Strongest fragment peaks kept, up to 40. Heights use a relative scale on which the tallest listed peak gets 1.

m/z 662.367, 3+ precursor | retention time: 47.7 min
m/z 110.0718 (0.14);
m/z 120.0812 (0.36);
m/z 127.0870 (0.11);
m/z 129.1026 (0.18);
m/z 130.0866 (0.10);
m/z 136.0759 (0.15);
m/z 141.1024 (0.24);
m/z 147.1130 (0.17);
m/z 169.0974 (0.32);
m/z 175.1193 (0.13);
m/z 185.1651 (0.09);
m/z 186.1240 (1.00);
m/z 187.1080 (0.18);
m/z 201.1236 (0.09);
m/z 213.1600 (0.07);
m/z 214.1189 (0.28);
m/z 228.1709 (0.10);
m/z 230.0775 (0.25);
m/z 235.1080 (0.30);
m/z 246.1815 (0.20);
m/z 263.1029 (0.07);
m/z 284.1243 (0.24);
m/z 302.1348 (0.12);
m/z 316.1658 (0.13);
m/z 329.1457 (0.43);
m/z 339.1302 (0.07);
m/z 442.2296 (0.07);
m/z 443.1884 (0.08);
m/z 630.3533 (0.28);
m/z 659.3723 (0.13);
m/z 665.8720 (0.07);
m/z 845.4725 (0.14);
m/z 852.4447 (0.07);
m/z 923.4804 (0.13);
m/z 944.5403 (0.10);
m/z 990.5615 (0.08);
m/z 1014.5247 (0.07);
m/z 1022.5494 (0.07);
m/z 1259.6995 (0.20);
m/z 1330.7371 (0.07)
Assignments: 186.1240: a(2)+ | 329.1457: VND internal | 120.0812: imm(F) | 169.0974: AP internal | 214.1189: b(2)+ | 630.3533: y(11)++ | 230.0775: ND internal | 141.1024: AP-CO internal | 1259.6995: y(11)+ | 246.1815: y(2)+ | 129.1026: y(1)-H2O+ | 147.1130: y(1)+ | 845.4725: y(7)+ | 659.3723: y(6)+ | 316.1658: PAF internal | 130.0866: y(1)-NH3+ | 228.1709: y(2)-H2O+ | 944.5403: y(8)+ | 185.1651: VI-CO internal | 443.1884: b(4)+ | 1330.7371: y(12)+ | 213.1600: VI internal | 665.8720: y(12)++ | 442.2296: NDVI internal
Assignment: NVNDVIAPAFVK(cm)ANIDVK, 0.75
Precursor neutral mass: 1984.079 Da

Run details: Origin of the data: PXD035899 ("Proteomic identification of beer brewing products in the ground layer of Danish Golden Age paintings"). The proteins were cleaved with trypsin. Spectra from Q Exactive HF, fragmentation method HCD.